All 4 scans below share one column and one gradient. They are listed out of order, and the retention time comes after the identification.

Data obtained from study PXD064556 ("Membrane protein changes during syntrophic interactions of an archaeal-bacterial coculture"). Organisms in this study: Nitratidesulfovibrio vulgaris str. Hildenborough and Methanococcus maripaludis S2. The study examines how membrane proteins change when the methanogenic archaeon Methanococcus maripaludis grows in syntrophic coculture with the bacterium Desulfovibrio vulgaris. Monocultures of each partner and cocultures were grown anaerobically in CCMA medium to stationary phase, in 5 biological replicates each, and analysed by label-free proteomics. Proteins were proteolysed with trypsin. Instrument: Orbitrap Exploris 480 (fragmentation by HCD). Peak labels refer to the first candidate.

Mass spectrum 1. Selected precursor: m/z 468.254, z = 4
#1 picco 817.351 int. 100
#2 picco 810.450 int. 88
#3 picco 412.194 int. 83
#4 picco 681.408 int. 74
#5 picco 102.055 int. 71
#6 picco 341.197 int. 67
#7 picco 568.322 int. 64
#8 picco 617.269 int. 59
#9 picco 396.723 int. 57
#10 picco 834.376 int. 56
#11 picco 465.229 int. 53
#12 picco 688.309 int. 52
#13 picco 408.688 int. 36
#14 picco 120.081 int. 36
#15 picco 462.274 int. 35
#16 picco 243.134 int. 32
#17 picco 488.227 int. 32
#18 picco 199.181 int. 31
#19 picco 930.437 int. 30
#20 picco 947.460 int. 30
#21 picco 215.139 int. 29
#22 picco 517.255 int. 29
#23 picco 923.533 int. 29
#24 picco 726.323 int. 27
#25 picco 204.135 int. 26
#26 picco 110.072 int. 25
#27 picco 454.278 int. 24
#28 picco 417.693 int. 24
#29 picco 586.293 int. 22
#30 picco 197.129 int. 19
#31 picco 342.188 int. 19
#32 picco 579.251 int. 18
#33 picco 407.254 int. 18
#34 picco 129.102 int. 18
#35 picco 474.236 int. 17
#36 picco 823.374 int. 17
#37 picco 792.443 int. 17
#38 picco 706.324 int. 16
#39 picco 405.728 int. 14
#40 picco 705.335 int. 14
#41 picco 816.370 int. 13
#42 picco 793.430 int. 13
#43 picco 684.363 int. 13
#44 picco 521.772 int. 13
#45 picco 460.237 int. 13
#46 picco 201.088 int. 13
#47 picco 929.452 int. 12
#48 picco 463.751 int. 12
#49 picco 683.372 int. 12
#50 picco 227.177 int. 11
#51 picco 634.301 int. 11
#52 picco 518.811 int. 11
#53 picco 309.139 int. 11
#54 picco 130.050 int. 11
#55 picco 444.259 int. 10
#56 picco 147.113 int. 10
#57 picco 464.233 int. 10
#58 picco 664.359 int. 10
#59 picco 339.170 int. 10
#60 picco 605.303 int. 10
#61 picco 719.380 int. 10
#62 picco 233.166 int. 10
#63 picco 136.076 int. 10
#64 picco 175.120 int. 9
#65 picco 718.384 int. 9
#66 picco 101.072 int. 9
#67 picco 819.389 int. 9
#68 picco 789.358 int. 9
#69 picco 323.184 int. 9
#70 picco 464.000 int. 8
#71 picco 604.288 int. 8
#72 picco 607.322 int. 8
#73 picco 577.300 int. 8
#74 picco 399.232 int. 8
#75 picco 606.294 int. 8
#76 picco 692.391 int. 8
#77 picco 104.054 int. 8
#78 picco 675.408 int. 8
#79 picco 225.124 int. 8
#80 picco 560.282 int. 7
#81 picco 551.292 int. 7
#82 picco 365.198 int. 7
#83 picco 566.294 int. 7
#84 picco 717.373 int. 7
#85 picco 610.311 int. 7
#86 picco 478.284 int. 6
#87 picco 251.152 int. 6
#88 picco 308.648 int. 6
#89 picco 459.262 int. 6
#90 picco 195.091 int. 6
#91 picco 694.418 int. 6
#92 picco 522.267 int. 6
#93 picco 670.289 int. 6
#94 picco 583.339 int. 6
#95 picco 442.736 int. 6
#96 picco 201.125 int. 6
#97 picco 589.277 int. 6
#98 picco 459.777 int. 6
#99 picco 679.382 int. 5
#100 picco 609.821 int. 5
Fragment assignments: 147.113 y1, 204.135 y2, 341.197 y3, 454.278 y4, 568.322 y5, 681.408 y6, 810.450 y7, 405.728 y7^2, 923.533 y8, 462.274 y8^2, 518.811 y9^2, 583.339 y10^2, 683.372 y12^2, 342.188 b3, 634.301 b5, 705.335 b6, 834.376 b7, 417.693 b7^2, 947.460 b8, 474.236 b8^2, 129.102 y1-H2O, 323.184 y3-H2O, 551.292 y5-NH3, 792.443 y7-H2O, 793.430 y7-NH3, 396.723 y7-H2O^2, 488.227 b4-NH3, 617.269 b5-NH3, 308.648 b5-H2O^2, 309.139 b5-NH3^2, 688.309 b6-NH3, 816.370 b7-H2O, 817.351 b7-NH3, 408.688 b7-H2O^2, 929.452 b8-H2O, 930.437 b8-NH3, 465.229 b8-H2O^2, 521.772 b9-H2O^2, 522.267 b9-NH3^2, 586.293 b10-H2O^2, 101.072 a1, 463.751 parent-H2O^4, 464.000 parent-NH3^4, 199.181 internal-II-CO, 201.088 internal-EA, 215.139 internal-EI-CO, 225.124 internal-EI-H2O, 227.177 internal-II, 243.134 internal-EI, 251.152 internal-IH, 365.198 internal-NIH, 102.055 imm. E, 110.072 imm. H, 136.076 imm. Y
Sequence: QGRYEAEIIELNIHGK [99%]
RT: 25.4 min

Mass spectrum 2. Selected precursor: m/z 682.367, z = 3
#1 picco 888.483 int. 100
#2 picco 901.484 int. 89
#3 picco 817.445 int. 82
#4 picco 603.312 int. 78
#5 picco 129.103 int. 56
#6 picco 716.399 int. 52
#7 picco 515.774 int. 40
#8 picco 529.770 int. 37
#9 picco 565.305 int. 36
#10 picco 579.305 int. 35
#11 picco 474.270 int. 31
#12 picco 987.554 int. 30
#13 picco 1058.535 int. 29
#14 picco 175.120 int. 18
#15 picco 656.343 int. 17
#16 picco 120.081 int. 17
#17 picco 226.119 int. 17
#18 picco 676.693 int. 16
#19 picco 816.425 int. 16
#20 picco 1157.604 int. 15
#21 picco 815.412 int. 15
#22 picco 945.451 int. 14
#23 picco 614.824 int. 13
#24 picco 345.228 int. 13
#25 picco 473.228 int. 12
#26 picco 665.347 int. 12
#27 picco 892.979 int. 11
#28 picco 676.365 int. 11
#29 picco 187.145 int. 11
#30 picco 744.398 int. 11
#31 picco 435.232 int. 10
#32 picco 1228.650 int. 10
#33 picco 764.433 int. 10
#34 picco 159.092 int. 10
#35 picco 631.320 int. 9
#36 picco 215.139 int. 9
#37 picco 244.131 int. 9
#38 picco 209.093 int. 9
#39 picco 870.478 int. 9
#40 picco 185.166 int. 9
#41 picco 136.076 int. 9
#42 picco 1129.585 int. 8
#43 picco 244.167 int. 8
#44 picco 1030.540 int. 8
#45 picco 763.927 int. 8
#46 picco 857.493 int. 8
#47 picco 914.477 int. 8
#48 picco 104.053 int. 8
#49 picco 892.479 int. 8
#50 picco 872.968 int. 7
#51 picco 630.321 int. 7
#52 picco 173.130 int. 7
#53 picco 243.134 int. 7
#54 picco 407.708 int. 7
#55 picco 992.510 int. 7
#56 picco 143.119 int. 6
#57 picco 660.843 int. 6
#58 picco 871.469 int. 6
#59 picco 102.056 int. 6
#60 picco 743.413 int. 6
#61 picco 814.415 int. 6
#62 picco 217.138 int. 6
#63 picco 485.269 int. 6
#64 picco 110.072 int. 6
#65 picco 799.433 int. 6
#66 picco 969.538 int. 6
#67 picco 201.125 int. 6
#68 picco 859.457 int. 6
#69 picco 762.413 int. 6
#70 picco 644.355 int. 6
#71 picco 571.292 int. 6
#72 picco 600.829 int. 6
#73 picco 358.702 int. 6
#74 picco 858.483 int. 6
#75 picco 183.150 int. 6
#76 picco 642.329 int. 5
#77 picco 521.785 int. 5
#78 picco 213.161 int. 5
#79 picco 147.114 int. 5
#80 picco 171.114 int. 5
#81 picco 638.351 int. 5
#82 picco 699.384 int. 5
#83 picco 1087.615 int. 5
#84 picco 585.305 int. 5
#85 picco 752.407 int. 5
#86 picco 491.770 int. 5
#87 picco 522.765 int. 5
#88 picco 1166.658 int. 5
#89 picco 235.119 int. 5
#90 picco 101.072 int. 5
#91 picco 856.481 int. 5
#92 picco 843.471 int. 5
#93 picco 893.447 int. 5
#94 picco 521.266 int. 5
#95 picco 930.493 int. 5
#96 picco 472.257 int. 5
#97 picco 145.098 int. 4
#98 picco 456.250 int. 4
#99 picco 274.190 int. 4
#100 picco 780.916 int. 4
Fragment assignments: 175.120 y1, 274.190 y2, 345.228 y3, 474.270 y4, 603.312 y5, 716.399 y6, 358.702 y6^2, 817.445 y7, 888.483 y8, 987.554 y9, 816.425 y14^2, 872.968 y15^2, 901.484 y16^2, 244.131 b2, 699.384 b6, 814.415 b7, 407.708 b7^2, 945.451 b8, 473.228 b8^2, 1058.535 b9, 529.770 b9^2, 1157.604 b10, 579.305 b10^2, 1228.650 b11, 614.824 b11^2, 665.347 b12^2, 585.305 y5-H2O, 799.433 y7-H2O, 870.478 y8-H2O, 969.538 y9-H2O, 485.269 y9-H2O^2, 892.479 y16-H2O^2, 892.979 y16-NH3^2, 226.119 b2-H2O, 521.266 b9-NH3^2, 656.343 b12-H2O^2, 1030.540 a9, 676.365 parent-H2O^3, 676.693 parent-NH3^3, 143.119 internal-GL-CO, 171.114 internal-GL, 185.166 internal-LV-CO, 187.145 internal-TL-CO, 213.161 internal-LV, 215.139 internal-TL, 243.134 internal-LE, 102.056 imm. E, 104.053 imm. M
Sequence: DKGLERDMLVATLEEAVR [99%]
RT: 38.7 min

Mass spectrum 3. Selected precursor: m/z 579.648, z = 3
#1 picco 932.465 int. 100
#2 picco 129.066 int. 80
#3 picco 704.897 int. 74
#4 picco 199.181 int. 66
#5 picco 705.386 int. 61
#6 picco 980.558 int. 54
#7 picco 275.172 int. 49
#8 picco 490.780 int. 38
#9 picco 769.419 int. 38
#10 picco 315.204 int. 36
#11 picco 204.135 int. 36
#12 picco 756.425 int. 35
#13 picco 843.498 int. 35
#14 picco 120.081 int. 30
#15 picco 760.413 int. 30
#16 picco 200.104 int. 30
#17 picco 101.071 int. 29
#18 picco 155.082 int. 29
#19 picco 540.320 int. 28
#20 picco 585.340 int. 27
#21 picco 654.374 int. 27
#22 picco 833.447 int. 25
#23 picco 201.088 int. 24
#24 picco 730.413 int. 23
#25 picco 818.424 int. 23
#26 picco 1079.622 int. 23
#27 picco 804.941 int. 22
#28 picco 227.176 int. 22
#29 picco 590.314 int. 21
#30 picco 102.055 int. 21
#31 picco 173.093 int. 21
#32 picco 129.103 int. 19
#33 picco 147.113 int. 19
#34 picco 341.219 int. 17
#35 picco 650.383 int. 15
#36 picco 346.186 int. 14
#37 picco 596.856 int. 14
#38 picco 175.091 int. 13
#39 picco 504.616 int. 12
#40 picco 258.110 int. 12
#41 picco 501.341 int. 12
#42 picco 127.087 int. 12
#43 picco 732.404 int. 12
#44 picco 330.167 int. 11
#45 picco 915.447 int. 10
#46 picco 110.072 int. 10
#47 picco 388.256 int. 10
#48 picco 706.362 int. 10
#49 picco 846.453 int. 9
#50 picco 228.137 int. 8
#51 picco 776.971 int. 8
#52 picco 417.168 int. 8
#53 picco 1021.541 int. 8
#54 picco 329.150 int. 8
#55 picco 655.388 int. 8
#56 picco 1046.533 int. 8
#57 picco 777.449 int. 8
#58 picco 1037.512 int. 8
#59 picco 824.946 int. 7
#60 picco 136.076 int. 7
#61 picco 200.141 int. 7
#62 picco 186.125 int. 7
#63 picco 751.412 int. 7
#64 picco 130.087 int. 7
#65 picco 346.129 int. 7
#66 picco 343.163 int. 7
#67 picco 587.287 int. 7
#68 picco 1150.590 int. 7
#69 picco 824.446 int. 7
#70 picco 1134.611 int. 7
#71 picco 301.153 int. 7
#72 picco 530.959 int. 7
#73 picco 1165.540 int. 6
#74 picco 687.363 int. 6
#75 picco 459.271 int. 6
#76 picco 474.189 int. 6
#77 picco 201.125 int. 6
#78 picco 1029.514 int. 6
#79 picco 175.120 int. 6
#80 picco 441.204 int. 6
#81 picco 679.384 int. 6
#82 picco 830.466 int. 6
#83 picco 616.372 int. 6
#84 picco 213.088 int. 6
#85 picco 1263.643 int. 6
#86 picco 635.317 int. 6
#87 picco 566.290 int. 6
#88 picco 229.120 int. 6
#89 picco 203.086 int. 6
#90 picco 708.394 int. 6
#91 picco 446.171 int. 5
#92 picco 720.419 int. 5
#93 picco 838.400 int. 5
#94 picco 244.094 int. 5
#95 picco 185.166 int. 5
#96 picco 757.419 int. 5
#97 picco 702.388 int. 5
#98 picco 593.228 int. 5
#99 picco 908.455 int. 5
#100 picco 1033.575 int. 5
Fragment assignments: 147.113 y1, 204.135 y2, 275.172 y3, 388.256 y4, 501.341 y5, 616.372 y6, 730.413 y7, 843.498 y8, 980.558 y9, 490.780 y9^2, 1079.622 y10, 540.320 y10^2, 596.856 y11^2, 654.374 y12^2, 704.897 y13^2, 769.419 y14^2, 804.941 y15^2, 833.447 y16^2, 129.066 b2, 200.104 b3, 329.150 b4, 129.103 y1-H2O, 130.087 y1-NH3, 186.125 y2-H2O, 760.413 y14-H2O^2, 824.446 y16-H2O^2, 101.071 a2, 301.153 a4, 173.093 internal-AE-CO, 200.141 internal-IN-CO, 201.088 internal-AE, 201.125 internal-DI-CO, 228.137 internal-IN, 229.120 internal-DI, 258.110 internal-GAE, 330.167 internal-TDI, 343.163 internal-IND, 346.129 internal-ETD, 102.055 imm. E, 110.072 imm. H, 824.946 y16-H2O^2+i
Sequence: AGAETDIVHINDLIAGK [99%]
Probably mixed in: LINLDMIGNR/2 at m/z 579.82, with 175.120 y1, 227.176 b2, 341.219 b3, 346.186 y3, 459.271 y4, 590.314 y5, 818.424 y7, 932.465 y8
RT: 31.3 min

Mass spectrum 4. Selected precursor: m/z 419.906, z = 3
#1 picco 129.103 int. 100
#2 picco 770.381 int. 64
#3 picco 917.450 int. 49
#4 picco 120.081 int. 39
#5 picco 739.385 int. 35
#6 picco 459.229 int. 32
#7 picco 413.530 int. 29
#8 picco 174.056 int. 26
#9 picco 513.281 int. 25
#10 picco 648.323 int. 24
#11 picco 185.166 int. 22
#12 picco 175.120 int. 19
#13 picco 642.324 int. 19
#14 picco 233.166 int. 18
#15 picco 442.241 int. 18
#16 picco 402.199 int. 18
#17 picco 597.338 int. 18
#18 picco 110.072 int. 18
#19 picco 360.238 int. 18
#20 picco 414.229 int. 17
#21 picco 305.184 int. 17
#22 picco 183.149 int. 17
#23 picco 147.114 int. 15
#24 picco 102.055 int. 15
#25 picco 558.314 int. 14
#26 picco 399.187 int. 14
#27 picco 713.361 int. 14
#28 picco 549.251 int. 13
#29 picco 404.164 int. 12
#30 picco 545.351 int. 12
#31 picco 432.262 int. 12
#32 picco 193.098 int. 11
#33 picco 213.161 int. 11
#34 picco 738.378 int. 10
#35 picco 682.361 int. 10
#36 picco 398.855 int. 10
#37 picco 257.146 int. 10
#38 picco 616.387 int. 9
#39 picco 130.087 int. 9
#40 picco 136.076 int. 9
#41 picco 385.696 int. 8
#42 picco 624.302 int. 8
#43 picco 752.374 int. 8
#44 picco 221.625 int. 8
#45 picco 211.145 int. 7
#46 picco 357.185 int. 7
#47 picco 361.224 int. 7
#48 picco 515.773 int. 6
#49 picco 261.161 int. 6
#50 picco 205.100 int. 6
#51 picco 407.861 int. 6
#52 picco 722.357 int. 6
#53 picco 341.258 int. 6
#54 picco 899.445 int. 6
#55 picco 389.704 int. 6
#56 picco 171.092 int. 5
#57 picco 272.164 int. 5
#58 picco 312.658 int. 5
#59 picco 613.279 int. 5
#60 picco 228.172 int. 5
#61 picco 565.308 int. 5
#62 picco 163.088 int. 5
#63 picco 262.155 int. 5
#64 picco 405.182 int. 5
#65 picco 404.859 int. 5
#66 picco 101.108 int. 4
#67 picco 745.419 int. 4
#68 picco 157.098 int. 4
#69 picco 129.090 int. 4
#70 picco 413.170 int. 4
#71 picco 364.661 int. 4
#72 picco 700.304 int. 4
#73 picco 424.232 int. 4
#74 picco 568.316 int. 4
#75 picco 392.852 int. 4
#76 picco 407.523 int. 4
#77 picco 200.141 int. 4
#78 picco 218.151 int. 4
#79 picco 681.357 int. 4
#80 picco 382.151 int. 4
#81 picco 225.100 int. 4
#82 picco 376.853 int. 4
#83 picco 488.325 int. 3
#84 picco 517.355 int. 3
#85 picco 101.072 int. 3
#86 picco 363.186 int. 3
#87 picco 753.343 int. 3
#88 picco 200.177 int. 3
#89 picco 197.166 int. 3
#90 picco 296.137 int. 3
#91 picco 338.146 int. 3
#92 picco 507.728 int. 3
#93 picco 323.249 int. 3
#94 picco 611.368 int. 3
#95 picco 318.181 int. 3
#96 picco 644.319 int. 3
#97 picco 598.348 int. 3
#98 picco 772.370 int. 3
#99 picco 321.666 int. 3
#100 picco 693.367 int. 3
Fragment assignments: 147.114 y1, 218.151 y2, 305.184 y3, 442.241 y4, 221.625 y4^2, 513.281 y5, 257.146 y5^2, 642.324 y6, 321.666 y6^2, 713.361 y7, 357.185 y7^2, 770.381 y8, 385.696 y8^2, 917.450 y9, 459.229 y9^2, 515.773 y10^2, 565.308 y11^2, 228.172 b2, 341.258 b3, 488.325 b4, 545.351 b5, 616.387 b6, 745.419 b7, 129.103 y1-H2O, 130.087 y1-NH3, 200.141 y2-H2O, 424.232 y4-H2O, 312.658 y6-H2O^2, 752.374 y8-H2O, 899.445 y9-H2O, 211.145 b2-NH3, 323.249 b3-H2O, 101.108 a1, 200.177 a2, 517.355 a5, 414.229 parent-NH3^3, 185.166 internal-VI-CO, 205.100 internal-FG, 213.161 internal-VI, 225.100 internal-HS, 233.166 internal-IF-CO, 261.161 internal-IF, 296.137 internal-AHS, 318.181 internal-IFG, 338.146 internal-EAH, 405.182 internal-FGAE, 102.055 imm. E, 110.072 imm. H, 120.081 imm. F
Sequence: KVIFGAEAHSAK [99%]
RT: 10.0 min